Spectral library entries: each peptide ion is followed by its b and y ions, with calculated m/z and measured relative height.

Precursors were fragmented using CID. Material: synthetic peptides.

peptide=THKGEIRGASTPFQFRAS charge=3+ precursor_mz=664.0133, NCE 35
1) 239.11,7 [b2]
2) 277.14,3 [b5(2+)]
3) 333.19,1 [y3]
4) 367.21,1 [b3]
5) 378.20,1 [y6(2+)]
6) 411.73,1 [b7(2+)]
7) 424.23,1 [b4]
8) 426.72,2 [y7(2+)]
9) 440.24,1 [b8(2+)]
10) 475.76,1 [b9(2+)]
11) 477.25,1 [y8(2+)]
12) 480.26,1 [y4]
13) 520.76,1 [y9(2+)]
14) 553.27,3 [b5]
15) 556.28,1 [y10(2+)]
16) 569.80,4 [b11(2+)]
17) 584.79,3 [y11(2+)]
18) 608.32,3 [y5]
19) 618.33,1 [b12(2+)]
20) 666.36,1 [b6]
21) 691.86,1 [b13(2+)]
22) 719.38,20 [y13(2+)]
23) 755.38,2 [y6]
24) 755.89,2 [b14(2+)]
25) 783.90,3 [y14(2+)]
26) 812.42,64 [y15(2+)]
27) 822.46,1 [b7]
28) 829.43,1 [b15(2+)]
29) 852.44,6 [y7]
30) 876.46,100 [y16(2+)]
31) 907.48,1 [b16(2+)]
32) 942.99,1 [b17(2+)]
33) 944.99,1 [y17(2+)]
34) 950.52,1 [b9]
35) 953.48,1 [y8]
36) 1037.55,1 [b10]
37) 1040.52,1 [y9]
38) 1111.55,1 [y10]
39) 1138.60,1 [b11]
40) 1168.57,1 [y11]
41) 1382.72,1 [b13]
42) 1437.76,1 [y13]

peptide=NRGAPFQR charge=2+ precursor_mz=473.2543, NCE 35
1) 175.12,39 [y1]
2) 248.63,7 [b5(2+)]
3) 271.15,31 [b2]
4) 274.15,5 [y4(2+)]
5) 303.18,6 [y2]
6) 322.17,8 [b6(2+)]
7) 328.17,5 [b3]
8) 338.18,15 [y6(2+)]
9) 386.20,9 [b7(2+)]
10) 399.21,53 [b4]
11) 416.23,22 [y7(2+)]
12) 450.25,9 [y3]
13) 496.26,5 [b5]
14) 547.30,69 [y4]
15) 618.34,14 [y5]
16) 643.33,47 [b6]
17) 675.36,100 [y6]
18) 771.39,60 [b7]
19) 831.46,2 [y7]

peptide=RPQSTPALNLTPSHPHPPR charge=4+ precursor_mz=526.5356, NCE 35
1) 175.12,1 [y1]
2) 185.12,1 [y3(2+)]
3) 201.78,1 [y5(3+)]
4) 235.13,2 [b4(2+)]
5) 254.16,2 [b2]
6) 272.17,1 [y2]
7) 276.48,2 [y7(3+)]
8) 285.65,1 [b5(2+)]
9) 302.17,4 [y5(2+)]
10) 308.83,5 [y8(3+)]
11) 334.18,4 [b6(2+)]
12) 342.51,2 [y9(3+)]
13) 369.22,7 [y3]
14) 369.70,7 [b7(2+)]
15) 380.21,3 [y10(3+)]
16) 382.22,2 [b3]
17) 414.22,2 [y7(2+)]
18) 418.22,13 [y11(3+)]
19) 426.24,31 [b8(2+)]
20) 455.92,15 [y12(3+)]
21) 462.74,40 [y8(2+)]
22) 469.25,8 [b4]
23) 483.26,34 [b9(2+)]
24) 500.94,8 [b14(3+)]
25) 511.95,30 [y14(3+)]
26) 513.27,100 [y9(2+)]
27) 533.29,2 [b15(3+)]
28) 539.80,27 [b10(2+)]
29) 545.63,3 [y15(3+)]
30) 569.81,20 [y10(2+)]
31) 570.30,22 [b5]
32) 574.64,3 [y16(3+)]
33) 578.97,2 [b16(3+)]
34) 590.33,14 [b11(2+)]
35) 603.34,8 [y5]
36) 611.32,5 [b17(3+)]
37) 626.83,51 [y11(2+)]
38) 638.85,9 [b12(2+)]
39) 643.67,4 [b18(3+)]
40) 649.68,6 [y18(3+)]
41) 667.35,9 [b6]
42) 682.37,5 [b13(2+)]
43) 683.37,11 [y12(2+)]
44) 738.39,17 [b7]
45) 740.40,7 [y6]
46) 750.90,2 [b14(2+)]
47) 767.42,3 [y14(2+)]
48) 799.43,1 [b15(2+)]
49) 827.43,1 [y7]
50) 851.47,8 [b8]
51) 861.46,1 [y16(2+)]
52) 916.48,1 [b17(2+)]
53) 924.48,1 [y8]
54) 925.49,1 [y17(2+)]
55) 965.52,4 [b9]
56) 974.01,1 [y18(2+)]
57) 1078.60,1 [b10]
58) 1179.65,1 [b11]
59) 1363.73,1 [b13]

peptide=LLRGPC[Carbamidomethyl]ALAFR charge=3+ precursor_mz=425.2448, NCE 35
1) 161.60,1 [y2(2+)]
2) 175.12,3 [y1]
3) 197.12,1 [y3(2+)]
4) 227.18,6 [b2]
5) 253.66,17 [y4(2+)]
6) 269.18,2 [b5(2+)]
7) 289.18,4 [y5(2+)]
8) 322.19,26 [y2]
9) 349.19,31 [b6(2+)]
10) 369.19,4 [y6(2+)]
11) 383.28,9 [b3]
12) 384.71,69 [b7(2+)]
13) 393.22,100 [y3]
14) 417.72,3 [y7(2+)]
15) 440.30,2 [b4]
16) 441.25,33 [b8(2+)]
17) 446.23,5 [y8(2+)]
18) 476.77,11 [b9(2+)]
19) 506.31,61 [y4]
20) 524.28,76 [y9(2+)]
21) 537.35,1 [b5]
22) 550.31,4 [b10(2+)]
23) 577.35,44 [y5]
24) 580.82,59 [y10(2+)]
25) 697.38,5 [b6]
26) 737.38,2 [y6]
27) 768.42,30 [b7]
28) 834.43,1 [y7]
29) 881.50,1 [b8]
30) 891.45,1 [y8]
31) 952.54,1 [b9]

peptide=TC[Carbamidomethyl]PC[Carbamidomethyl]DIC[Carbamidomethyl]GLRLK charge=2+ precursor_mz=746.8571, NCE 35
1) 260.20,2 [y2]
2) 262.09,8 [b2]
3) 359.14,1 [b3]
4) 416.30,9 [y3]
5) 430.26,1 [y7(2+)]
6) 519.17,1 [b4]
7) 529.38,4 [y4]
8) 586.40,9 [y5]
9) 616.32,92 [y10(2+)]
10) 617.26,100 [b10(2+)]
11) 634.20,8 [b5]
12) 673.80,3 [b11(2+)]
13) 696.33,11 [y11(2+)]
14) 859.52,25 [y7]
15) 907.31,1 [b7]
16) 964.33,1 [b8]
17) 974.55,6 [y8]
18) 1077.42,2 [b9]
19) 1134.58,3 [y9]
20) 1231.63,49 [y10]
21) 1233.52,10 [b10]
22) 1346.60,3 [b11]
23) 1391.66,1 [y11]

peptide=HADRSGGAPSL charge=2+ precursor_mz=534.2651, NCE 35
1) 209.10,14 [b2]
2) 219.13,5 [y2]
3) 284.14,1 [b5(2+)]
4) 312.65,1 [b6(2+)]
5) 316.19,52 [y3]
6) 324.13,4 [b3]
7) 341.16,1 [b7(2+)]
8) 376.68,13 [b8(2+)]
9) 387.22,3 [y4]
10) 425.20,26 [b9(2+)]
11) 430.22,1 [y9(2+)]
12) 444.25,1 [y5]
13) 465.74,1 [y10(2+)]
14) 468.72,63 [b10(2+)]
15) 480.23,3 [b4]
16) 501.27,1 [y6]
17) 567.26,2 [b5]
18) 588.30,1 [y7]
19) 624.28,3 [b6]
20) 681.31,5 [b7]
21) 744.40,8 [y8]
22) 752.34,100 [b8]
23) 849.40,1 [b9]
24) 859.43,30 [y9]
25) 930.46,23 [y10]
26) 936.43,2 [b10]